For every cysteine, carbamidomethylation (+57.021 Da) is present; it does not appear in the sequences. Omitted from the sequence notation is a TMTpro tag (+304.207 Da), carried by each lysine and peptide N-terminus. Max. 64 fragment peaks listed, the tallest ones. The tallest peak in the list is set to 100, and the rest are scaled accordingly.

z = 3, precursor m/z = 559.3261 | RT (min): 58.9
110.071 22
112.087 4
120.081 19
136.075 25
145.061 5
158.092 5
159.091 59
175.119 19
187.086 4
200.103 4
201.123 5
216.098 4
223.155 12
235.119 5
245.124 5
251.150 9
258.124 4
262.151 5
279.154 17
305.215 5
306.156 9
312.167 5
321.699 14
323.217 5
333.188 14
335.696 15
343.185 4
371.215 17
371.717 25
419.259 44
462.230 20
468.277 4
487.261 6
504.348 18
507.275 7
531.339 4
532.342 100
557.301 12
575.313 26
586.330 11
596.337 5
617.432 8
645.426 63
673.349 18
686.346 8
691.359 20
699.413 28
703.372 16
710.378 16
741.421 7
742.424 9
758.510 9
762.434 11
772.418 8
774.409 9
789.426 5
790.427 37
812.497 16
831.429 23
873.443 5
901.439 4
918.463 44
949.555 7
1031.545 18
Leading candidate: NLLLSGAQLEASR, probability 99%
Formula: C66[13C]7H127N19[15N]2O23 | Share of listed intensity explained: 53% | Source protein: Sideroflexin-3 (SFXN3, Q9BWM7) | Protein positions: 35-47 | Residues the ladder does not order: none
Identified fragments: 175.119 y1; 262.151 y2; 333.188 y3; 462.230 y4; 575.313 y5; 703.372 y6; 774.409 y7; 831.429 y8; 918.463 y9; 1031.545 y10; 419.259 b1; 532.342 b2; 645.426 b3; 758.510 b4; 158.092 y1-NH3; 245.124 y2-NH3; 557.301 y5-H2O; 279.154 y5-H2O(2+); 686.346 y6-NH3; 343.185 y6-H2O(2+); 901.439 y9-NH3; 507.275 y10-H2O(2+); 504.348 a2; 617.432 a3; 145.061 SG internal; 200.103 AQ internal; 201.123 LS internal; 216.098 SGA internal; 112.087 imm(R-NH3); 305.215 tag ion

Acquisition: The sample comes from Homo sapiens. Proteolysis was carried out with trypsin. MS/MS fragmentation: HCD.